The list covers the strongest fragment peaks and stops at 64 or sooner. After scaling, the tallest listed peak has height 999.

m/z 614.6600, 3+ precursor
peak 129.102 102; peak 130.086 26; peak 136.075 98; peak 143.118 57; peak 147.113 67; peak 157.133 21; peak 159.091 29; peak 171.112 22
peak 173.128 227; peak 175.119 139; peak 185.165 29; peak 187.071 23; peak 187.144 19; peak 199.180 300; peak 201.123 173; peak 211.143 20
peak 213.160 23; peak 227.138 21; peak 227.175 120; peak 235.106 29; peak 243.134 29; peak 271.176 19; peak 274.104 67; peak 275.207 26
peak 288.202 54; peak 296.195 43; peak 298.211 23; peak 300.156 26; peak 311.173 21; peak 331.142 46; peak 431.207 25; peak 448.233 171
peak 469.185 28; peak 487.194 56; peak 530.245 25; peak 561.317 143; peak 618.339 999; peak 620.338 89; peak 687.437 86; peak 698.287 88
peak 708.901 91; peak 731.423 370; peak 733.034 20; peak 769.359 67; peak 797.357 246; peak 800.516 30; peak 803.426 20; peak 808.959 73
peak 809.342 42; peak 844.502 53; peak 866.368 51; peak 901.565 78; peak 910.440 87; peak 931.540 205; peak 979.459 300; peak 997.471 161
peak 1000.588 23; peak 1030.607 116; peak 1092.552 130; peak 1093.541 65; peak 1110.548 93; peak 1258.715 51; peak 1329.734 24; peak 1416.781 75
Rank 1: DFSHPNVLSLLGIC[+57.0215]LR picked at isotope +1
Match confidence: high
Other contenders: n/a
PTMs: carbamidomethylation on C14 | Elemental formula: C82H133N23O23S | Calculated monoisotopic mass: 1839.9665 Da | Source protein: Hepatocyte growth factor receptor (MET, P08581) | Organism: Homo sapiens | Neutral mass: 1840.958 Da (M+1 peak)
Ion assignments:
m/z 175.119: y1
m/z 288.202: y2
m/z 448.233: y3
m/z 561.317: y4
m/z 618.339: y5
m/z 731.423: y6
m/z 844.502: y7
m/z 931.540: y8
m/z 487.194: b4
m/z 698.287: b6
m/z 797.357: b7
m/z 910.440: b8
m/z 997.471: b9
m/z 1110.548: b10
m/z 271.176: y2-NH3
m/z 431.207: y3-NH3
m/z 469.185: b4-H2O
m/z 979.459: b9-H2O
m/z 1092.552: b10-H2O
m/z 235.106: a2
m/z 769.359: a7
m/z 143.118: int. LG-CO
m/z 171.112: int. LG
m/z 173.128: int. LS-CO
m/z 185.165: int. VL-CO
m/z 199.180: int. LL-CO
m/z 201.123: int. LS
m/z 213.160: int. VL
m/z 227.175: int. LL
m/z 311.173: int. PNV
m/z 331.142: int. GIC[+57.0215]

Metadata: Organism(s): Homo sapiens. Sample details: strain: OVISE; material: cultured cells; genotype: ARID1A mutant with tet-inducible wild-type ARID1A; treatment: vehicle (DMSO); time: 96 h; medium: RPMI 1640 with 10% fetal calf serum. The enzyme used for digestion was trypsin. Dissociation method: HCD.